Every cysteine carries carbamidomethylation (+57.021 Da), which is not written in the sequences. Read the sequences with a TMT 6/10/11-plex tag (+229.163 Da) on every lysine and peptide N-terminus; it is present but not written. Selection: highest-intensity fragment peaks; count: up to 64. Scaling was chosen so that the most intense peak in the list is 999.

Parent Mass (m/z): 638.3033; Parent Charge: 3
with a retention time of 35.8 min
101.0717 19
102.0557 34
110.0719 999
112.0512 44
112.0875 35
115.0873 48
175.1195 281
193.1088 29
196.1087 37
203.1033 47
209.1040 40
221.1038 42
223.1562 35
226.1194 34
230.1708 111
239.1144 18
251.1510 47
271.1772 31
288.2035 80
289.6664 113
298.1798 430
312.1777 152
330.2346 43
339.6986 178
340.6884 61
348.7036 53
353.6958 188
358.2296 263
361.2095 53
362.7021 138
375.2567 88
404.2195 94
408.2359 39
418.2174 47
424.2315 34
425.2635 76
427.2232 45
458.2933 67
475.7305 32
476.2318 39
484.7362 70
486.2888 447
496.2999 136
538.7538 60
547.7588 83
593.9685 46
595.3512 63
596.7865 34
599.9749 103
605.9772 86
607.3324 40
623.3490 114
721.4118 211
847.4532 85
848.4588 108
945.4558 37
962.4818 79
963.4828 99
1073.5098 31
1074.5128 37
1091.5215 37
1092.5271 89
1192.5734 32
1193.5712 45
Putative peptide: QQHTEDGS(+79.97)PQAHIR 0.99
Mods: phosphorylation on S8; Elemental formula: C73[13C]4H123N25[15N]O29P; Calculated monoisotopic mass: 1911.8791 Da; Intensity explained: 70%; Protein's organism: Mus musculus; Observed mass: 1911.888 Da; Stretches of unproven order: G7-S8, P9-Q10
Assigned peaks:
| m/z | ion |
|---|---|
| 101.0717 | Q immonium |
| 102.0557 | E immonium |
| 110.0719 | H immonium |
| 112.0875 | R-NH3 immonium |
| 175.1195 | y1 |
| 209.1040 | internal-AH |
| 221.1038 | internal-HT-H2O |
| 223.1562 | internal-HI-CO |
| 226.1194 | internal-PQ |
| 230.1708 | intact tag |
| 239.1144 | internal-HT |
| 251.1510 | internal-HI |
| 271.1772 | y2-NH3 |
| 288.2035 | y2 |
| 312.1777 | b3++ |
| 330.2346 | a1 |
| 353.6958 | b4-H2O++ |
| 358.2296 | b1 |
| 361.2095 | y6++ |
| 362.7021 | b4++ |
| 408.2359 | y3-NH3 |
| 418.2174 | b5-H2O++ |
| 424.2315 | y8-H3PO4++ |
| 425.2635 | y3 |
| 427.2232 | b5++ |
| 458.2933 | a2 |
| 475.7305 | b6-H2O++ |
| 476.2318 | b6-H2O++ 13C |
| 484.7362 | b6++ |
| 486.2888 | b2 |
| 496.2999 | y4 |
| 547.7588 | b8-H3PO4++ |
| 595.3512 | a3 |
| 596.7865 | y11-H3PO4++ |
| 607.3324 | y5-NH3 |
| 623.3490 | b3 |
| 721.4118 | y6 |
| 847.4532 | y8-H3PO4 |
| 962.4818 | y9-H3PO4 |
| 1091.5215 | y10-H3PO4 |
| 1192.5734 | y11-H3PO4 |
| 1193.5712 | y11-H3PO4 13C |

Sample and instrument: The sample analysed here came from Mus musculus. Experimental condition: method: TMT labelled, phosphopeptide enrichment, LC-MS/MS. Enzymatic digestion was performed using trypsin. Fragmented using HCD.